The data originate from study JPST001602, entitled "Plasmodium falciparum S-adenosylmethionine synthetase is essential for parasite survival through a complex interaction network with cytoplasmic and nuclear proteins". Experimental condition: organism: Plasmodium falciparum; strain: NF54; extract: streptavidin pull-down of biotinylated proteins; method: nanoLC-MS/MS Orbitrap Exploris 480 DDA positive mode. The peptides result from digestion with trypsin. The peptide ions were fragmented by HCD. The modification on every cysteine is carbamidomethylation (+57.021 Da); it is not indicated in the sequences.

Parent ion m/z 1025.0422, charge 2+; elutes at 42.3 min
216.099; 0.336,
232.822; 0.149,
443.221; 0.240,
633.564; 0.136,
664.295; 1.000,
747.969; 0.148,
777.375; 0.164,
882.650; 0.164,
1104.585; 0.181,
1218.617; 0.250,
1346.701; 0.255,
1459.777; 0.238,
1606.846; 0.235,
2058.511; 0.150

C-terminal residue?
R, that is, arginine.

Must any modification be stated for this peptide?
Negative.

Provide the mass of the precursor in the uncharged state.
2048.070 Da, which is the difference m/z − 1.00728 multiplied by 2.

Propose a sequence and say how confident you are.
NTNIFLQNTLLIPTCMR
Conf.: firm, 99%

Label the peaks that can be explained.
664.295: y5
777.375: y6 +I
1104.585: y9 +TLL
1218.617: y10 +N
1346.701: y11 +Q
1459.777: y12 +L
1606.846: y13 +F
216.099: b2 +NT
443.221: b4 +NI

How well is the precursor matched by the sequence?
The mass error is +7.4 ppm, as the calculated m/z is 1025.0346.

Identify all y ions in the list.
y5, y6, y9, y10, y11, y12 and y13.

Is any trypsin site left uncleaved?
No missed cleavages.

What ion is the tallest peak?
The ion y5 accounts for m/z 664.295: the last 5 residues (PTCMR), charge 1+.